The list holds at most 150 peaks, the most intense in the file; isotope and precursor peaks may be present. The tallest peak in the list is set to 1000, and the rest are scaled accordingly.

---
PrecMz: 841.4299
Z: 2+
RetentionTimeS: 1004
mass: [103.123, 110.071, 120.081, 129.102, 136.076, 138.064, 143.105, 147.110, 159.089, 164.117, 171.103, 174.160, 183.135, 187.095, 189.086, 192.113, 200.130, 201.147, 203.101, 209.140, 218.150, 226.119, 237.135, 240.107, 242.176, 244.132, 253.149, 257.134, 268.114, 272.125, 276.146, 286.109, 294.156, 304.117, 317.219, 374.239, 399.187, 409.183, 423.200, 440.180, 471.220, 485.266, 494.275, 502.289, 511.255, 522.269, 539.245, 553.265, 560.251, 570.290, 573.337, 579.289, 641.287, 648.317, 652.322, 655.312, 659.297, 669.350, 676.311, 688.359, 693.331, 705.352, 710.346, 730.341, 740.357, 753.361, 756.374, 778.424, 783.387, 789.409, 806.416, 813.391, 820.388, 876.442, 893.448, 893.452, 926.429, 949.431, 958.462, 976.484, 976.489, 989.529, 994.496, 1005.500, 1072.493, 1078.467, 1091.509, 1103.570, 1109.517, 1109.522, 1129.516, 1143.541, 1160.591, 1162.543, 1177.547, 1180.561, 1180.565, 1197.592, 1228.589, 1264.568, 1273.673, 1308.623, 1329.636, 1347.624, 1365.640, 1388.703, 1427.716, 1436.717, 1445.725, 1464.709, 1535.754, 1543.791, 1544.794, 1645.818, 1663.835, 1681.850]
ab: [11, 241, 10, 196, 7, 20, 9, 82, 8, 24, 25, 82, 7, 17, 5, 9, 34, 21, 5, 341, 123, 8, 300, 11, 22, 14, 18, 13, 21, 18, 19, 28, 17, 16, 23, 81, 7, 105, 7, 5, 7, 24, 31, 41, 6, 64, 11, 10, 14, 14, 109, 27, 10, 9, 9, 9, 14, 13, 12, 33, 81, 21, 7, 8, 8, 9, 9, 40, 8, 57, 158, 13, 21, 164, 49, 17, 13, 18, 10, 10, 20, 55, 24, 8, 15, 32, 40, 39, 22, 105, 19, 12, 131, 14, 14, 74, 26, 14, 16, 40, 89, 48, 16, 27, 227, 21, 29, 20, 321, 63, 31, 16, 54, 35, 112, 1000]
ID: HVGDLGNISTDAQGVAK (very high)
Elemental formula: C70H116N22O26
Intensity explained: 80%
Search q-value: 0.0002
Order not shown by the fragments: none
Labelled peaks:
1681.850: parent
209.140: a2
1445.725: y15
237.135: b2
110.071: imm. H
1365.640: b14
129.102: y1-H2O
876.442: y9
806.416: b8
1160.591: y12
218.150: y2
573.337: y6
409.183: b4
1109.522: b11
1273.673: y13
147.110: y1
374.239: y4
693.331: b7
1180.561: b12
522.269: b5
1464.709: b15
789.409: y8
989.529: y10
1544.794: y16
893.448: b9
1308.623: b13
1091.509: b11-H2O
778.424: a8
1103.570: y11
688.359: y7
494.275: a5
1535.754: b16
1427.716: y15-H2O
1347.624: b14-H2O
579.289: b6
994.496: b10
317.219: y3
1388.703: y14
976.489: b10-H2O
1436.717: a15
276.146: b3-H2O
272.125: int. VGD
294.156: b3
304.117: int. STD
1162.543: b12-H2O
676.311: b7-NH3
189.086: int. ST

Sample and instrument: The enzyme used for digestion was trypsin.